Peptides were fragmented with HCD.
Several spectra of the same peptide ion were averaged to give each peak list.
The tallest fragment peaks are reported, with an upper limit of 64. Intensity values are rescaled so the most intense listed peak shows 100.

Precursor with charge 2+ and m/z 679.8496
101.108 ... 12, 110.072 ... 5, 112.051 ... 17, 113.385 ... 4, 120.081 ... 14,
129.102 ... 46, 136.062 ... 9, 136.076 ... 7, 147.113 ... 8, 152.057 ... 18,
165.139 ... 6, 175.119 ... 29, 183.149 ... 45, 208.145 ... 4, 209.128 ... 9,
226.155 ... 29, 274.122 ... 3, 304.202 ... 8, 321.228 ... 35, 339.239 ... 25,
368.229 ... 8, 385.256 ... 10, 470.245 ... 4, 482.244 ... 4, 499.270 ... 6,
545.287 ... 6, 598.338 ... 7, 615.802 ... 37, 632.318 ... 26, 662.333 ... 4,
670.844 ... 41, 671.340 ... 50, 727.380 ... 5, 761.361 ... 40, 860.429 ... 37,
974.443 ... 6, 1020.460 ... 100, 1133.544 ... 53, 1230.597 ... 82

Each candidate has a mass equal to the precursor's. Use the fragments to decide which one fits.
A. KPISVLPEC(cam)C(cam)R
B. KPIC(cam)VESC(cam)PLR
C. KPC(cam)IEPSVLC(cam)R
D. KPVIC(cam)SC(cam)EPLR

It is B, KPIC(cam)VESC(cam)PLR. Ion matches (b and y): 8 for A, 16 for B, 7 for C and 9 for D.

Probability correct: 0.99
Assigned peaks:
175.119,y1
385.256,y3
545.287,y4
632.318,y5
761.361,y6
860.429,y7
1020.460,y8
1133.544,y9
1230.597,y10
615.802,y10++
226.155,b2
339.239,b3
499.270,b4
598.338,b5
727.380,b6
974.443,b8
368.229,y3-NH3
208.145,b2-H2O
209.128,b2-NH3
321.228,b3-H2O
482.244,b4-NH3
101.108,a1
670.844,prec-H2O++
671.340,prec-NH3++
274.122,IC(cam) internal
470.245,PIC(cam)V internal